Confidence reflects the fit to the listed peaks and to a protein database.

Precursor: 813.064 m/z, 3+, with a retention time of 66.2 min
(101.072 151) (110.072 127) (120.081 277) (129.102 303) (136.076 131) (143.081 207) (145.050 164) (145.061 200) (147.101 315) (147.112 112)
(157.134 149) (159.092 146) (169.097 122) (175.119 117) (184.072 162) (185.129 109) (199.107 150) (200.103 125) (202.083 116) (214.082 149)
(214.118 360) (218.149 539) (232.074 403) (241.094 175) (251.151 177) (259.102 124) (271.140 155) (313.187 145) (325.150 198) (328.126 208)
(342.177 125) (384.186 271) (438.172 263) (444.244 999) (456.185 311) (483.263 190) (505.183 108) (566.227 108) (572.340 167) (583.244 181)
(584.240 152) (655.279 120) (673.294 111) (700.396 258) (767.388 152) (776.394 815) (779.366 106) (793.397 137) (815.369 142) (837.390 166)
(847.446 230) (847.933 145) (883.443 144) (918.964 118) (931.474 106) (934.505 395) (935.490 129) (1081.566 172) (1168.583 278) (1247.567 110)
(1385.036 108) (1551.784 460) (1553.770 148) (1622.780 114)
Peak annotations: y1 +K 147.112, y2 +A 218.149, y4 +PE 444.244, y5 +K 572.340, y7 +GA 700.396, y9 +SF 934.505, y10 +F 1081.566, y11 +S 1168.583, y15 1551.784, y15++ 776.394, y17++ +AA 847.446, b3 +GGS 202.083, b4 +G 259.102, b9 673.294, b11 +AA 815.369, y1-H2O 129.102, y6-H2O++ 313.187, y15-H2O++ 767.388, b3-H2O 184.072, b4-H2O 241.094, b5-H2O 328.126, b7-H2O 456.185, b8-H2O 584.240, b9-H2O 655.279, internal AA 143.081, internal GS 145.061, internal AP 169.097, internal PT 199.107, internal AQ 200.103, internal AAA 214.118, internal AQA 271.140, internal AQAA 342.177, internal PTGQ 384.186, immonium Q 101.072, immonium F 120.081
Sequences that fit: {"GGSGSGAQAAAAPTGQSFSFGAKPEAK": 0.99}
Calculated monoisotopic mass: 2436.1670 Da; Explained intensity: 66%; Protein's organism: Chlamydomonas reinhardtii; Observed mass: 2436.170 Da

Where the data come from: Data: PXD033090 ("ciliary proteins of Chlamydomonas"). This sample is of Chlamydomonas reinhardtii origin. The study asks how different transition zone proteins control the protein composition of cilia in Chlamydomonas reinhardtii. Cilia were isolated from wild type and three transition zone mutants (tctn1, cep290, nphp4) and profiled by label-free proteomics. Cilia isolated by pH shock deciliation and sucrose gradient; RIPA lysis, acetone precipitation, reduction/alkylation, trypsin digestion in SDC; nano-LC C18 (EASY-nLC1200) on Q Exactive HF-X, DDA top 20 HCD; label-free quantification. Sample details: strain: 21gr (CC-1690, mt+); genotype: wild type; material: cilia. Proteolysis: trypsin. Method used for fragmentation: HCD.